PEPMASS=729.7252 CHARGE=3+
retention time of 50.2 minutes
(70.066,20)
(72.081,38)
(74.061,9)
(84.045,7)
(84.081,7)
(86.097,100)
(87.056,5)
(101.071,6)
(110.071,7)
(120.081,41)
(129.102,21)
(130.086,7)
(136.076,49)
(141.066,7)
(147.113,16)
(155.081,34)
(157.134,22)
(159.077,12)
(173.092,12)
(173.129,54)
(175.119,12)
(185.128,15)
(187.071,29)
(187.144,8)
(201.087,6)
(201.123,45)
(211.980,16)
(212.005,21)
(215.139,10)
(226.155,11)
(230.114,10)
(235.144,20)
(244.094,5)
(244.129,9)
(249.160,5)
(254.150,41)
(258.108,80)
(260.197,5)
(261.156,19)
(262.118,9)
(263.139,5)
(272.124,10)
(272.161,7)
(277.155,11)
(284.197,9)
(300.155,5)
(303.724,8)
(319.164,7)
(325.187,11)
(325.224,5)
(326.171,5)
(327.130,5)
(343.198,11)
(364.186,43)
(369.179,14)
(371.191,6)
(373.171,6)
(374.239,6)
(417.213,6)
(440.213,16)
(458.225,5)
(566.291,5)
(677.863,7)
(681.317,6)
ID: ADAISLYVPGVPENHHLINK, probability 0.80
Precursor neutral mass: 2186.154 Da
Fragment matches: 70.066 [Imm-P]; 72.081 [Imm-V]; 74.061 [y1^2]; 84.045 [Imm-E-18]; 84.081 [Imm-K-17]; 86.097 [Imm-L/I]; 87.056 [Imm-N]; 110.071 [Imm-H]; 129.102 [y1-18]; 130.086 [y1-17]; 136.076 [Imm-Y]; 147.113 [y1]; 155.081 [int PG]; 157.134 [int AI-28]; 159.077 [a2]; 173.129 [int IS-28]; 185.128 [int AI]; 187.071 [b2]; 201.123 [int IS]; 230.114 [a3]; 235.144 [int YV-28]; 244.094 [int EN]; 244.129 [y2-17]; 249.160 [int LY-28]; 254.150 [int VPG]; 258.108 [b3]; 261.156 [y2]; 263.139 [int YV]; 272.161 [int AIS]; 277.155 [int LY]; 300.155 [int DAI]; 326.171 [int VPE]; 343.198 [a4]; 364.186 [int SLY]; 371.191 [b4]; 374.239 [y3]; 417.213 [int YVPG]; 440.213 [b5-18]; 458.225 [b5]; 677.863 [y12^2]

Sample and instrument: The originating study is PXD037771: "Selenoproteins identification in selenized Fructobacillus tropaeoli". The specimen is from Fructobacillus tropaeoli. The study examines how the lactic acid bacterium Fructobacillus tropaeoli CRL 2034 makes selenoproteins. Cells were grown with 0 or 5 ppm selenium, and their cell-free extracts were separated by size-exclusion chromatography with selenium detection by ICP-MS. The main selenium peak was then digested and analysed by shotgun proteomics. The sample: strain: CRL 2034; material: cell-free extract; medium: MRSf; time: 24 h growth; extract: size-exclusion chromatography selenium peak fraction, trypsin digest. The proteins had been digested by trypsin. MS2 spectra: HCD, acquired on Q Exactive HF.